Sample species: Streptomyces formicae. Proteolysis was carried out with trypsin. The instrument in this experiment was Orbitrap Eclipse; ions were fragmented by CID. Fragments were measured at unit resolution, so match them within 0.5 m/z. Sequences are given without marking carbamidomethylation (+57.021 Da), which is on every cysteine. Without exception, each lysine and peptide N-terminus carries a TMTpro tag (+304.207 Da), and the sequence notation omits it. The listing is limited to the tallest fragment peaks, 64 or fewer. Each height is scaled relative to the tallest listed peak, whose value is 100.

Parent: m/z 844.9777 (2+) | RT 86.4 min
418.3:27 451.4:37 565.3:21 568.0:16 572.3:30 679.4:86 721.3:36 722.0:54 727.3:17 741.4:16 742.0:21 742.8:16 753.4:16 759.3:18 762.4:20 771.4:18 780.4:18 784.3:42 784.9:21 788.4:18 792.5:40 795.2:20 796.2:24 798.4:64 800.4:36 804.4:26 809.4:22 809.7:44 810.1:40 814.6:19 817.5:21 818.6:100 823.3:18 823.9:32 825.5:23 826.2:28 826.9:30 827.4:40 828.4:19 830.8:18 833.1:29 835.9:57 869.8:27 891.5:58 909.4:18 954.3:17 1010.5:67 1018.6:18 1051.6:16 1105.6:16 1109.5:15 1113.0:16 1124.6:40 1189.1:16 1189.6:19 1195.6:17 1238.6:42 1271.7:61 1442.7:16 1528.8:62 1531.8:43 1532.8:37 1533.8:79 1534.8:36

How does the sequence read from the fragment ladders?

Taking the precursor at m/z 844.9777 with its charge of 2+, we get a neutral mass of 1687.941 Da.

We read the y series from the C-terminus, starting from water plus a proton (19.018):
y1 451.4: +432.4 = K(+304.21)
y3 727.3: +275.9 = a gap consistent with E + F, or E + M(+15.99), or L/I + Y
y4 798.4: +71.1 = A
y6 1010.5: +212.1 = a gap consistent with D + P, or L/I + V
y7 1124.6: +114.1 = N
y8 1271.7: +147.1 = F
From the final y ion to the full peptide (MH+): 417.2 = L/I with the terminal +304.21

The b series goes from the N-terminus, and its starting value is a proton (1.007):
b1 418.3: +417.3 = L/I with the terminal +304.21
b2 565.3: +147.0 = F
b3 679.4: +114.1 = N
b5 891.5: +212.1 = a gap consistent with D + P, or L/I + V
b7 1109.5: +218.0 = a gap consistent with A + F, or A + M(+15.99), or M + S
b8 1238.6: +129.1 = E
Beyond the last b ion, up to the whole peptide (MH+, less water): 432.3 = K(+304.21)

Given the precursor mass, the b ion at 1109.5 and the y ion at 727.3 break bonds that are 146.8 apart: F

What the steps support is LFN[212.1]AFEK; they leave the rest open. Read L as L or I.

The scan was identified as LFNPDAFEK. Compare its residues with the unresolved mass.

212.1 = PD (calculated 212.080)
Its calculated mass is 1687.943 Da, and the precursor gives 1687.941.

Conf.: 99%
What each peak is:
b1 418.3
y1 451.4
b2 565.3
b3 679.4
y3 727.3
y4 798.4
prec-H2O++ 835.9
b5 891.5
y6 1010.5
b7 1109.5
y7 1124.6
b8 1238.6
y8 1271.7